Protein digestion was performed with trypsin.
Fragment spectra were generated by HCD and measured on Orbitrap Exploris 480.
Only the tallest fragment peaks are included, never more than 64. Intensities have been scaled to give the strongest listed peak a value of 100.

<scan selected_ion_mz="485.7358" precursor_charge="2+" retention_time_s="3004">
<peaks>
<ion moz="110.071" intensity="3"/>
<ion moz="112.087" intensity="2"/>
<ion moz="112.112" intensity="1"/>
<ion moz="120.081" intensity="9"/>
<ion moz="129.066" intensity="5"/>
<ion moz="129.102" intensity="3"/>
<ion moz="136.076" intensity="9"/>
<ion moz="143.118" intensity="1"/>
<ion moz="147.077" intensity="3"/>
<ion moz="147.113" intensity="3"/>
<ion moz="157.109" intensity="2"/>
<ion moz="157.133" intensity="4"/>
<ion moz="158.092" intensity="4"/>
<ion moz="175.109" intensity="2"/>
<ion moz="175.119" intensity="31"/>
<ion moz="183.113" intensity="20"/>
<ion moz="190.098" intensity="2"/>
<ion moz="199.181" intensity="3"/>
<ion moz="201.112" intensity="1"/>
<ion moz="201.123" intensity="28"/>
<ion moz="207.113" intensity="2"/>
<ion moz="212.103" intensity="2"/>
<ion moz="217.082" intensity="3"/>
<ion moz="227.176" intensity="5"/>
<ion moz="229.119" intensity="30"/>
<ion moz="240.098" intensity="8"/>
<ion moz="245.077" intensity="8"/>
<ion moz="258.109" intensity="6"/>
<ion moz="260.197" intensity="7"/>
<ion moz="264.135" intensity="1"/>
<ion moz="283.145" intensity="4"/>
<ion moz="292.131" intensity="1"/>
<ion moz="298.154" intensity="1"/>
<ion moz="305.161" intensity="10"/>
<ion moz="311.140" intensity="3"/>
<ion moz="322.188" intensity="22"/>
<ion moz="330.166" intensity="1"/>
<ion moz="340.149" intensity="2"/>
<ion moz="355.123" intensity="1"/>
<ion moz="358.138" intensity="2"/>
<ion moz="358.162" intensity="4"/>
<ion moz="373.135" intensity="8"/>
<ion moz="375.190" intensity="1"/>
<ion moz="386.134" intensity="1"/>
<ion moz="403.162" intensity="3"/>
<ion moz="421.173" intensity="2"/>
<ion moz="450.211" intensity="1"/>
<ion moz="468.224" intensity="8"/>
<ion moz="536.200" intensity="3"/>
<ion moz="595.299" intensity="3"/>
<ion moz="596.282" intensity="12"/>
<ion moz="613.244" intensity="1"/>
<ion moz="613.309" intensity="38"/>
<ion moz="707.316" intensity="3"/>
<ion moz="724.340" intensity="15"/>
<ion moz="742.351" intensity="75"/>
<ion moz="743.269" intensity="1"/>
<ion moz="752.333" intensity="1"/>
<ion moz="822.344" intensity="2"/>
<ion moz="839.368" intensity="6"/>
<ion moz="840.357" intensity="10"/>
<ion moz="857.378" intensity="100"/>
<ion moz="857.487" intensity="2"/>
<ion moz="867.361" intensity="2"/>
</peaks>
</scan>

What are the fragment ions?
175.12: y1 | 322.19: y2 | 613.31: y4 | 742.35: y5 | 857.38: y6 | 229.12: b2 | 358.16: b3 | 157.11: y1-H2O | 158.09: y1-NH3 | 305.16: y2-NH3 | 468.22: y3-NH3 | 595.30: y4-H2O | 596.28: y4-NH3 | 724.34: y5-H2O | 839.37: y6-H2O | 840.36: y6-NH3 | 340.15: b3-H2O | 201.12: a2 | 330.17: a3 | 217.08: int. DE-CO | 240.10: int. EQ-H2O | 245.08: int. DE | 258.11: int. EQ | 264.14: int. QY-CO | 283.15: int. YF-CO | 292.13: int. QY | 311.14: int. YF | 355.12: int. DEQ-H2O | 373.14: int. DEQ | 403.16: int. EQY-H2O | 421.17: int. EQY | 536.20: int. DEQY | 112.09: imm. R-NH3 | 120.08: imm. F | 136.08: imm. Y

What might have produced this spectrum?
LDEQYFR (prob. 0.98)

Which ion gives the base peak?
The ion at m/z 857.378 is y6, corresponding to the last 6 residues (DEQYFR), charge 1+.

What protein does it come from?
Putative pyruvate, phosphate dikinase regulatory protein (ppsR, A0A857DEQ8), residues 116 to 122.

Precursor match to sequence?
The computed m/z is 485.7351; the error is therefore +1.5 ppm.